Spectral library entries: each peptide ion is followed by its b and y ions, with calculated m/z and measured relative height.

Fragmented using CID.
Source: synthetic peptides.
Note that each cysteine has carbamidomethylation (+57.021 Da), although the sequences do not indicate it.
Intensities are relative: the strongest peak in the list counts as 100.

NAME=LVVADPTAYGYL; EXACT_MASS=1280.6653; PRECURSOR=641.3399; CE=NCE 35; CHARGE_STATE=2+
ProductMz    int [%]      Annotation
213.160      20           b2
295.165      11           y2
312.228      11           b3
352.187      34           y3
383.265      17           b4
498.292      77           b5
515.250      77           y4
586.287      20           y5
595.345      14           b6
687.335      9            y6
696.393      20           b7
767.430      94           b8
784.388      100          y7
899.415      37           y8
930.493      94           b9
970.452      29           y9
987.515      57           b10
1069.520     11           y10
1150.578     66           b11

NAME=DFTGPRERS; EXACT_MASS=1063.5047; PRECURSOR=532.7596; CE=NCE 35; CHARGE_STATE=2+
ProductMz    int [%]      Annotation
262.151      4            y2
263.103      3            b2
351.188      3            y6²⁺
364.150      1            b3
391.194      2            y3
401.712      2            y7²⁺
475.246      100          y8²⁺
480.238      31           b8²⁺
518.225      4            b5
674.326      1            b6
701.369      2            y6
803.368      5            b7

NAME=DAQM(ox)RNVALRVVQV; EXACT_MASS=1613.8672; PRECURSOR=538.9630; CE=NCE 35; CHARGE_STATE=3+
ProductMz    int [%]      Annotation
246.145      6            y2
345.213      2            y3
366.658      1            b6²⁺
392.756      1            y7²⁺
416.193      21           b7²⁺
444.282      3            y4
451.711      11           b8²⁺
508.253      4            b9²⁺
586.304      6            b10²⁺
600.383      2            y5
635.838      22           b11²⁺
650.880      1            y11²⁺
685.372      72           b12²⁺
713.467      7            y6
714.909      4            y12²⁺
732.309      1            b6
749.401      100          b13²⁺
750.427      18           y13²⁺
784.504      9            y7
831.378      1            b7

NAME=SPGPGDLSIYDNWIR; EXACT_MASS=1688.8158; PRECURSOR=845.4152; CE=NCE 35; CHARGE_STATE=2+
ProductMz    int [%]      Annotation
288.203      3            y2
396.188      4            b5
474.282      7            y3
511.215      9            b6
588.325      56           y4
624.299      7            b7
676.336      2            y11²⁺
703.352      23           y5
711.331      3            b8
724.862      48           y12²⁺
753.373      100          y13²⁺
801.899      47           y14²⁺
824.415      9            b9
866.416      73           y6
979.500      35           y7
987.478      3            b10
1066.532     80           y8
1102.505     19           b11
1179.616     46           y9
1216.548     2            b12
1294.643     8            y10
1351.664     6            y11
1402.627     1            b13
1448.717     9            y12
1505.738     16           y13
1515.711     2            b14

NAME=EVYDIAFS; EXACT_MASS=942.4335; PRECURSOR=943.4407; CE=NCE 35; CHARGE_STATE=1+
ProductMz    int [%]      Annotation
507.209      8            b4
552.266      2            y5
620.293      23           b5
691.330      48           b6
715.330      4            y6
838.398      100          b7